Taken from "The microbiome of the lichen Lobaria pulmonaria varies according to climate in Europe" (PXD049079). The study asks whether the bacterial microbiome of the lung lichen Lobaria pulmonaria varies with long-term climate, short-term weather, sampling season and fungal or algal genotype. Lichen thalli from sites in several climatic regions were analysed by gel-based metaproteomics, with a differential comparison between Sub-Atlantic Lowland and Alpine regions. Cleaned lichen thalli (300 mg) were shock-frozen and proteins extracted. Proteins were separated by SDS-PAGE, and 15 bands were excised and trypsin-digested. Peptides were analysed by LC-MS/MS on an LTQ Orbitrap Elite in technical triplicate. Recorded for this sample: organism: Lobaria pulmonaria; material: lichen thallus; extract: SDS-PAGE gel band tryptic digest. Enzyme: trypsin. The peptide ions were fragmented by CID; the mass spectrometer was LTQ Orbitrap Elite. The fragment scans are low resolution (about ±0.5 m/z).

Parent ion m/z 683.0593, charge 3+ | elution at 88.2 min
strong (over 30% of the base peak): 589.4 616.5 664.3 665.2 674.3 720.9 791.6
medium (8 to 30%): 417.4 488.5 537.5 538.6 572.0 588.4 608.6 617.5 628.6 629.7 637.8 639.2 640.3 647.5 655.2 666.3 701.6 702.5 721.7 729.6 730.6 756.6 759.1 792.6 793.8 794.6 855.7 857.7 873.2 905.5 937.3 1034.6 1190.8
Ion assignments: 417.4 y3, 488.5 y4, 616.5 y6, 729.6 y7, 857.7 y8, 572.0 y11++, 628.6 y12++, 664.3 y13++, 791.6 y16++, 855.7 y17++, 537.5 b5, 608.6 b6, 1034.6 b10, 1190.8 b12, 937.3 b19++, 655.2 y13-H2O++, 617.5 y6 M+1, 730.6 y7 M+1
Likeliest peptide: (pyro)-QLIQAALALEGVQLGAALER (firm, 99%)
Formula: C91H155N25O28
Precursor error: +4.3 ppm
Bond coverage: 14 of 19
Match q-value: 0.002
Measured neutral mass: 2046.156 Da
Order not shown by the fragments: Q1-I3, G11-V12, G15-A16, L18-E19